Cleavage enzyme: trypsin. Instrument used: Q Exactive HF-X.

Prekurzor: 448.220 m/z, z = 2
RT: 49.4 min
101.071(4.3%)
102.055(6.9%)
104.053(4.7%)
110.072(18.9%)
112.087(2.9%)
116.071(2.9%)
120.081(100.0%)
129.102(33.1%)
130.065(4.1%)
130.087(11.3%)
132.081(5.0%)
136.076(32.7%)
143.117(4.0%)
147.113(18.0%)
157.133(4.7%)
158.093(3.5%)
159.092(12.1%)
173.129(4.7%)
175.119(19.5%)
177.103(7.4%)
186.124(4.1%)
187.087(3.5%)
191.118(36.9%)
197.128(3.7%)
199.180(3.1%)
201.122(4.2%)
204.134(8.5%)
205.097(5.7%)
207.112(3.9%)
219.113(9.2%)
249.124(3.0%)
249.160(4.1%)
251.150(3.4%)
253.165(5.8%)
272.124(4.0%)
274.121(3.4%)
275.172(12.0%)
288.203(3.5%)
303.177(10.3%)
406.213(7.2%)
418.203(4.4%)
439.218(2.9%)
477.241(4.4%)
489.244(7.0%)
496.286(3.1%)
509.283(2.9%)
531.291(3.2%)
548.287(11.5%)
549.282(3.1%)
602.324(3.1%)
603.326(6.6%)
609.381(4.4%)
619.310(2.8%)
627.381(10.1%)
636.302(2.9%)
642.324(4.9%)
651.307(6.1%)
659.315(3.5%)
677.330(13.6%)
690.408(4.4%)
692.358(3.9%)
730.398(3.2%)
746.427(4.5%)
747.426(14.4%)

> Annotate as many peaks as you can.
147.113 -> y1; 204.134 -> y2; 275.172 -> y3; 406.213 -> y4; 548.287 -> y6; 677.330 -> y7; 219.113 -> b2; 129.102 -> y1-H2O; 130.087 -> y1-NH3; 186.124 -> y2-H2O; 659.315 -> y7-H2O; 191.118 -> a2; 439.218 -> prec-H2O^2+; 272.124 -> int(EAA); 274.121 -> int(AAM); 102.055 -> imm. E; 104.053 -> imm. M; 120.081 -> imm. F

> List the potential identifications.
AFEAAMAGK (firm)